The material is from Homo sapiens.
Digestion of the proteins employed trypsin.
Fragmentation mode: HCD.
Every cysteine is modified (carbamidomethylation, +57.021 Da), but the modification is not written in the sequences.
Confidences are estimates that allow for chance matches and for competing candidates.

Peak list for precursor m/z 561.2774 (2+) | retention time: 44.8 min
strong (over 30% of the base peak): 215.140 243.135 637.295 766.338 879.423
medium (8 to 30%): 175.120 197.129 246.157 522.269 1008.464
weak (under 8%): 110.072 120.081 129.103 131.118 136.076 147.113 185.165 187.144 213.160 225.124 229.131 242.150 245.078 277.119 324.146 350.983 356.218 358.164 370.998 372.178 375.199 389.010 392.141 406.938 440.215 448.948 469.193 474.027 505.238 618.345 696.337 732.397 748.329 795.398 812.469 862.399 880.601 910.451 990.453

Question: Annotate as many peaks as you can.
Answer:
* 175.12 = y1
* 246.16 = y2
* 375.20 = y3
* 522.27 = y4
* 637.30 = y5
* 766.34 = y6
* 879.42 = y7
* 440.22 = y7^2+
* 1008.46 = y8
* 243.14 = b2
* 356.22 = b3
* 229.13 = y2-17
* 505.24 = y4-17
* 748.33 = y6-18
* 862.40 = y7-17
* 990.45 = y8-18
* 225.12 = b2-18
* 215.14 = a2
* 245.08 = int ED
* 277.12 = int FE
* 358.16 = int IED
* 372.18 = int Q(+0.98)IE
* 120.08 = Imm-F

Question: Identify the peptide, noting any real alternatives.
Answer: LQ(+0.98)IEDFEAR, probability 99%

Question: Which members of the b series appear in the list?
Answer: b2 and b3.

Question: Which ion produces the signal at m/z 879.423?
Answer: m/z 879.423 = y7; the last 7 residues (IEDFEAR), charge 1+.